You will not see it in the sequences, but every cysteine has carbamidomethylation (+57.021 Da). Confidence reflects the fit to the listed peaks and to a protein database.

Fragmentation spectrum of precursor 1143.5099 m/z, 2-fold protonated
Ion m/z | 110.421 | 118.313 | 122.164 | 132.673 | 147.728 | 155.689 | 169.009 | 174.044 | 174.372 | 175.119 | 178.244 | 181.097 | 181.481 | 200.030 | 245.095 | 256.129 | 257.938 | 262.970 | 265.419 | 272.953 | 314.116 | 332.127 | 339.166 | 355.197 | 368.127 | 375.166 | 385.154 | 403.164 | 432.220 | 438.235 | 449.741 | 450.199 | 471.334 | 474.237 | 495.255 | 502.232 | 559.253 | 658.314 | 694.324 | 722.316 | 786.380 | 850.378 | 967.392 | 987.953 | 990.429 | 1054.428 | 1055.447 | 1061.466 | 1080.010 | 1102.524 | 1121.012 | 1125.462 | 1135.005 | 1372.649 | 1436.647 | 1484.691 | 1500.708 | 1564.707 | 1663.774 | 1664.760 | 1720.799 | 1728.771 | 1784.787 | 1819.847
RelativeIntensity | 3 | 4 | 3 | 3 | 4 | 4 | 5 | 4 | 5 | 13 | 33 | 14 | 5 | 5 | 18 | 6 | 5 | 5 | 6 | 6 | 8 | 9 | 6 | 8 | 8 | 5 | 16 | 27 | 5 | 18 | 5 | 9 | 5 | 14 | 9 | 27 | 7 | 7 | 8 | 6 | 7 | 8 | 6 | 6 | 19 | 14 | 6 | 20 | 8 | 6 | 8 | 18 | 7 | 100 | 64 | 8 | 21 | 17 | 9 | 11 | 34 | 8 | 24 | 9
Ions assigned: y1 +R = 175.119 | y3 +QE = 432.220 | y8 = 967.392 | y9 +S = 1054.428 | y10 +A = 1125.462 | y13 +PTL = 1436.647 | y14 +Q = 1564.707 | y16 +GY = 1784.787 | b2 +M(+15.99)P = 245.095 | b3 +S = 332.127 | b4 +A = 403.164 | b5 +V = 502.232 | b6 +G = 559.253 | b7 +Y = 722.316 | b8 +Q = 850.378 | y9-CH4SO = 990.429 | y10-CH4SO = 1061.466 | y13-CH4SO = 1372.649 | y14-CH4SO = 1500.708 | y15-CH4SO = 1663.774 | y16-CH4SO = 1720.799 | b2-CH4SO = 181.097 | b3-H2O = 314.116 | b4-CH4SO = 339.166 | b4-H2O = 385.154 | b5-CH4SO = 438.235 | b6-CH4SO = 495.255 | b7-CH4SO = 658.314 | b8-CH4SO = 786.380 | a5 = 474.237 | a7 = 694.324 | p-NH3(2+) = 1135.005 | int. PSA = 256.129 | int. PSAV = 355.197
ID: M(+15.99)PSAVGYQPTLASEM(+15.99)GAMQER
How sure: about even
Competing matches: M(+15.99)PSAVGYQPTLASEMGAM(+15.99)QER, about even
Localization is not certain.
Protein match: ATP synthase subunit beta (atpD, A0A0H5B424) | Taxon: Prevotella intermedia

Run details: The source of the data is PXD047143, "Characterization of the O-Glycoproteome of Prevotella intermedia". The sample comes from Prevotella intermedia ATCC 25611 = DSM 20706. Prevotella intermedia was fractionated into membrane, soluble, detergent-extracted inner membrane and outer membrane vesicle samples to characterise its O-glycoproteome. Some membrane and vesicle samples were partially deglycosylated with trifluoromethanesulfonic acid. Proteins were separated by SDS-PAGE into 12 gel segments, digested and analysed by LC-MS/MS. The sample: strain: ATCC 25611. Proteins were proteolysed with trypsin. Acquired on Orbitrap Fusion Lumos.